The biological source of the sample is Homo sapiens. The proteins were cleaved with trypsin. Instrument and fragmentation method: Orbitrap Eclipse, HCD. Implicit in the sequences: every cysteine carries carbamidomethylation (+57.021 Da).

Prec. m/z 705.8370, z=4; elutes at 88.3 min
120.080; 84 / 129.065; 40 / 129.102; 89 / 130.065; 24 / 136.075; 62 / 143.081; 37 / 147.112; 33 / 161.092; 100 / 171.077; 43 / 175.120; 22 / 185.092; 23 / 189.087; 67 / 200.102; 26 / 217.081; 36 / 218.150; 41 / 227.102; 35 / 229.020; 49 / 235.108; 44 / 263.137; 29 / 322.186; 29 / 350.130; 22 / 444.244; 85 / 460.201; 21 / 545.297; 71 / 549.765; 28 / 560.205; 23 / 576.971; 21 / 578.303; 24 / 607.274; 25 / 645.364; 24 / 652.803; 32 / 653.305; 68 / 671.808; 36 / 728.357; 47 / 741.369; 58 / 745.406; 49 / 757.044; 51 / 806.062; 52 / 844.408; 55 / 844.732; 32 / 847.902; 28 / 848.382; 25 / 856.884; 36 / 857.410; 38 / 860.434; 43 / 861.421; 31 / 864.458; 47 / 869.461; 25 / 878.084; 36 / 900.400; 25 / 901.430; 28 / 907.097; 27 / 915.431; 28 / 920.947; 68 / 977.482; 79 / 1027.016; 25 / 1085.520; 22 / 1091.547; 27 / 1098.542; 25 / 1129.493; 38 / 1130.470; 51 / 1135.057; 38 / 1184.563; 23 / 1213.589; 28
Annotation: [(175.120, "y1"), (322.186, "y2"), (578.303, "y4"), (741.369, "y5"), (869.461, "y6"), (1098.542, "y8"), (549.765, "y8^2"), (607.274, "y9^2"), (671.808, "y10^2"), (728.357, "y11^2"), (856.884, "y13^2"), (920.947, "y14^2"), (977.482, "y15^2"), (1027.016, "y16^2"), (1091.547, "y17^2"), (1135.057, "y18^2"), (757.044, "y18^3"), (806.062, "y19^3"), (844.408, "y20^3"), (878.084, "y21^3"), (907.097, "y22^3"), (189.087, "b2"), (847.902, "y13-H2O^2"), (848.382, "y13-NH3^2"), (171.077, "b2-H2O"), (161.092, "a2"), (217.081, "TD internal"), (235.108, "FS internal"), (120.080, "imm F"), (136.075, "imm Y")]
Top candidate: TSTDFSEVIKQELEDNDKYQQFR
Probability correct: 0.99
Molecular formula: C122H186N32O45
Precursor error: -2.2 ppm
Intensity explained: 50%
Backbone bonds with an ion: 19 of 22
Protein match: Ankyrin-2 (ANK2, Q01484)
Location: 2132-2154